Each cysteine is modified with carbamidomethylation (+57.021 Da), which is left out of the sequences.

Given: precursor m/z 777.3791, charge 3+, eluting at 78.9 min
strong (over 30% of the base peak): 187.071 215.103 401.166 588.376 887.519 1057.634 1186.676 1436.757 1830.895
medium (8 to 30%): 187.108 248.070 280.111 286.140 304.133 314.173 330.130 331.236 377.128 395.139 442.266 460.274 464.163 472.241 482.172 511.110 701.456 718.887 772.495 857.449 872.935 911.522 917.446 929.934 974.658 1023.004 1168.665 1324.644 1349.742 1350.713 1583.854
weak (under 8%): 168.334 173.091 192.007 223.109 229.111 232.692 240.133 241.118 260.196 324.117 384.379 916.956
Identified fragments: 260.196 [y2 +LK]; 331.236 [y3 +A]; 460.274 [y4 +E]; 588.376 [y5 +K]; 701.456 [y6 +I]; 772.495 [y7 +A]; 887.519 [y8 +D]; 1057.634 [y10 +GI]; 1186.676 [y11 +E]; 1349.742 [y12 +Y]; 1436.757 [y13 +S]; 718.887 [y13++]; 1583.854 [y14 +F]; 1830.895 [y16 +SC]; 1023.004 [y18++ +DV]; 187.071 [b2 +AD]; 286.140 [b3 +V]; 401.166 [b4 +D]; 442.266 [y4-H2O]; 1168.665 [y11-H2O]; 187.108 [internal VS]; 215.103 [internal DV]; 248.070 [internal SC]; 314.173 [internal VDV]; 330.130 [internal DVD]; 377.128 [internal SCF-H2O]; 395.139 [internal SCF]; 482.172 [internal SCFS]
Best candidate: ADVDVSCFSYEGIDAIKEALK
Conf.: secure
Molecular formula: C102H160N24O36S
Mass error: +0.3 ppm
Cleavages seen: 16 of 20
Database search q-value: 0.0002
Protein's organism: Candida albicans
Measured neutral mass: 2329.115 Da
Residues whose order the peaks leave open: A1-D2, S6-C7, G12-I13, L20-K21

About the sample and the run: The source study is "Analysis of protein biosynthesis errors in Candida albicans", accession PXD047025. Material from Candida albicans was analysed. The study develops mass spectrometry and bioinformatics pipelines to detect low-level amino acid misincorporation across the Candida albicans proteome. It compares a wild-type strain with an engineered strain that misincorporates leucine at high levels at CUG codons. Each lysate was split into 8 gel fractions, and the fractions were reinjected using exclusion lists. Proteins were cut into peptides with trypsin. The data come from Q Exactive.